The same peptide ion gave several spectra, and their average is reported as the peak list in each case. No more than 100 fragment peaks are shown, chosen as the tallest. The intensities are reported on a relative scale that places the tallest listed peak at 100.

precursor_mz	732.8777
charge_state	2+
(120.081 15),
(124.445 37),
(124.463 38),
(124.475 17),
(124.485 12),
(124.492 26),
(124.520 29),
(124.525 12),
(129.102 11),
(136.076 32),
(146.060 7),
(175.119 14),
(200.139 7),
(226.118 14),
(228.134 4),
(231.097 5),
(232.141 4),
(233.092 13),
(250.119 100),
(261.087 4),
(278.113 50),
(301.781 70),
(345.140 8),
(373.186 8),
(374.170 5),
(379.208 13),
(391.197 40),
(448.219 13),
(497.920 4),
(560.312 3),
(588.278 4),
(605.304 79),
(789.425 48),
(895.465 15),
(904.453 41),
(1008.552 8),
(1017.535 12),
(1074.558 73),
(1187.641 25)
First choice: NYLGIDGI[Methyl]PEFGR
Probability correct: 0.85
Lower-ranked matches: NYLGIDGL[Methyl]PEFGR - 0.15
Modified residues: methylation on I8
Matched intensity: 63%
Backbone bonds with an ion: 9 of 12
Assignments for the first candidate:
250.12	a2+
605.30	y5+
1074.56	y10+
278.11	b2+
789.43	y7+
904.45	y8+
391.20	b3+
136.08	immonium Y
1187.64	y11+
120.08	immonium F
175.12	y1+
448.22	b4+
379.21	y3+
1017.54	y9+
373.19	b3-H2O+
374.17	b3-NH3+
232.14	y2+
588.28	y5-NH3+
261.09	b2-NH3+

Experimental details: organism=Escherichia coli. Fragment ions were generated by HCD.